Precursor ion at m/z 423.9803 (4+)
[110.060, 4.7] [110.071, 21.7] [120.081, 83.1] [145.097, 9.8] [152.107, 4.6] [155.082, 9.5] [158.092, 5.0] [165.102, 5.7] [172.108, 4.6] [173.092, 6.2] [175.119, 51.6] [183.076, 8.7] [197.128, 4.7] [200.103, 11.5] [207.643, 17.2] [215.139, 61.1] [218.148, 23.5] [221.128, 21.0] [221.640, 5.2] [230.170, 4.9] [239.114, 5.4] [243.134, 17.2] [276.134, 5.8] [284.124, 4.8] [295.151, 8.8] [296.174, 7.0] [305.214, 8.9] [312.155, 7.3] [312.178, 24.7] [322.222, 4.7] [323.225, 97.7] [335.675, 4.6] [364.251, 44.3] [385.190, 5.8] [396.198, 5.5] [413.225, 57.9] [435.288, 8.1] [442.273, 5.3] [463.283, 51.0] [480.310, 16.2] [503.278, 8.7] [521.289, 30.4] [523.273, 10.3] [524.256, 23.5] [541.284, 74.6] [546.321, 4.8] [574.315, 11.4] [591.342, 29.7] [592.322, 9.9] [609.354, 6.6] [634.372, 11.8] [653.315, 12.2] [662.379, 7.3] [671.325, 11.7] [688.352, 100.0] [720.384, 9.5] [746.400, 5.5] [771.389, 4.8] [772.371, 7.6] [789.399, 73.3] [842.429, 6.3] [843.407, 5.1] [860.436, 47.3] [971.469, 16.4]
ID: [TMTpro]-LESAQATFQTHR
Match probability: 0.99
Modified residues: a TMTpro tag on the N-terminus | Molecular formula: C67[13C]7H118N20[15N]2O23 | Precursor mass error: +0.3 ppm | Intensity explained: 56% | Bonds covered: 8 of 11 | Organism: Rattus norvegicus | Precursor neutral mass: 1691.892 Da
Labelled peaks:
| m/z | ion |
|---|---|
| 688.35 | y(5)+ |
| 120.08 | imm F |
| 541.28 | y(4)+ |
| 789.40 | y(6)+ |
| 413.23 | y(3)+ |
| 175.12 | y(1)+ |
| 860.44 | y(7)+ |
| 312.18 | y(2)+ |
| 524.26 | y(4)-NH3+ |
| 110.07 | imm H |
| 971.47 | y(8)-NH3+ |
| 634.37 | b(3)+ |
| 671.33 | y(5)-NH3+ |
| 200.10 | internal AQ |
| 523.27 | y(4)-H2O+ |
| 145.10 | internal AT-CO |
| 155.08 | internal AT-H2O |
| 305.21 | intact tag |
| 295.15 | y(2)-NH3+ |
| 772.37 | y(6)-NH3+ |
| 842.43 | y(7)-H2O+ |
| 173.09 | internal AT |
| 276.13 | internal FQ |
| 396.20 | y(3)-NH3+ |
| 239.11 | internal TH |
| 843.41 | y(7)-NH3+ |
| 158.09 | y(1)-NH3+ |
| 771.39 | y(6)-H2O+ |
| 172.11 | internal AQ-CO |
| 335.68 | y(5)-H2O++ |

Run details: organism=Rattus norvegicus. Conditions of this sample: material: hippocampus; time: young adult (8 weeks old at start); tmt mix: ethanol gavage and water gavage rats; fraction: 24. Proteins were proteolysed with trypsin. Source instrument: Q Exactive HF.